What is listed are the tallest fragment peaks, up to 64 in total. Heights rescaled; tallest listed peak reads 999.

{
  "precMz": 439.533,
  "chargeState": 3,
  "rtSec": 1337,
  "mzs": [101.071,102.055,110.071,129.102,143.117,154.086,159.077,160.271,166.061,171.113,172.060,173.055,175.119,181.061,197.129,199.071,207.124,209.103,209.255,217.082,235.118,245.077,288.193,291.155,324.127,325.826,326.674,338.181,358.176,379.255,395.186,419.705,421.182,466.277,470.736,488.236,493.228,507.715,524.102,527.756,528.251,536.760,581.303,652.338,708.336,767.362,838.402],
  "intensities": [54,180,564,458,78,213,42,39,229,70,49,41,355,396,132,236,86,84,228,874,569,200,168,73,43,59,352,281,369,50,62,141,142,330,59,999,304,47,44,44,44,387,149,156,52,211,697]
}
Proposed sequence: DEPHADADKYR
Confidence: 99%
Modified residues: none; Chemical formula: C55H81N17O21; Calculated mass: 1315.5793 Da; Matched intensity: 71%; Bonds covered: 9 of 10; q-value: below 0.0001; From protein: Proteasome component (RAM_24920, A0A9R0NZG7); Protein positions: 229-239; Organism: Amycolatopsis mediterranei; Neutral mass: 1315.577 Da; Residues the ladder does not order: D1-E2
Marked peaks: y8 2+ = 488.24 | a2 = 217.08 | y7 = 838.40 | int(PH) = 235.12 | immonium H = 110.07 | y9 2+ = 536.76 | y9 3+ = 358.18 | y1 = 175.12 | y5 2+ = 326.67 | y3 = 466.28 | y2 = 338.18 | y6 = 767.36 | b2 = 245.08 | immonium E = 102.06 | y5 = 652.34 | y4 = 581.30 | int(PHAD) = 421.18 | y7 2+ = 419.71 | int(PH-CO) = 207.12 | int(HA) = 209.10 | y4 2+ = 291.16 | y8 3+ = 325.83 | y9-H2O 2+ = 527.76 | y9-NH3 2+ = 528.25 | b6-H2O 2+ = 324.13

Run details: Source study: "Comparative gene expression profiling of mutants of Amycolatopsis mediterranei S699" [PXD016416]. Species sampled: Amycolatopsis mediterranei S699. Recorded for this sample: material: cells. Proteins were subjected to digestion with trypsin. MS instrument: Q Exactive.